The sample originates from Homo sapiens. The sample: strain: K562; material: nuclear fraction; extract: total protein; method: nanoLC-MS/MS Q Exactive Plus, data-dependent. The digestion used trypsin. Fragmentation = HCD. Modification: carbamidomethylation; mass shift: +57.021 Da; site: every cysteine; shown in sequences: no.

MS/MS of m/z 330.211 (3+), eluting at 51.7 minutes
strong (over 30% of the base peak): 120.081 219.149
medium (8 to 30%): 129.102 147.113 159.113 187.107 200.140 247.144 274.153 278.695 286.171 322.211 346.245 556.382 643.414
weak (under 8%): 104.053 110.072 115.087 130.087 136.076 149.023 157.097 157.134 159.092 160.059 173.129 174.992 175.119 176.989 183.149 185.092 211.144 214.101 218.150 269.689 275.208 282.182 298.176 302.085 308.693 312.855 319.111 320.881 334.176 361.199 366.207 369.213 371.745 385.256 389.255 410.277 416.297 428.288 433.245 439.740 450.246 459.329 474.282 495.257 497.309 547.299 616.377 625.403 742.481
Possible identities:
1. VFVSPLAKK - 0.99
Molecular formula: C48H81N11O11
Theoretical neutral mass: 987.6117 Da
Intensity explained: 74%
Bonds covered: 7 of 8
Protein's organism: Homo sapiens
Residues whose order the peaks leave open: V1-F2
Assigned peaks: 120.081 (imm(F)) | 129.102 (y1-H2O+) | 130.087 (y1-NH3+) | 147.113 (y1+) | 157.097 (int SP-CO) | 159.113 (int VS-CO) | 183.149 (int PL-CO) | 185.092 (int SP) | 187.107 (int VS) | 200.140 (int AK) | 211.144 (int PL) | 219.149 (a2+) | 247.144 (b2+) | 275.208 (y2+) | 278.695 (y5++) | 282.182 (int PLA) | 298.176 (int SPL) | 322.211 (y6++) | 334.176 (int FVS) | 346.245 (y3+) | 369.213 (int SPLA) | 371.745 (y7++) | 410.277 (int PLAK) | 433.245 (b4+) | 459.329 (y4+) | 556.382 (y5+) | 625.403 (y6-H2O+) | 643.414 (y6+) | 742.481 (y7+)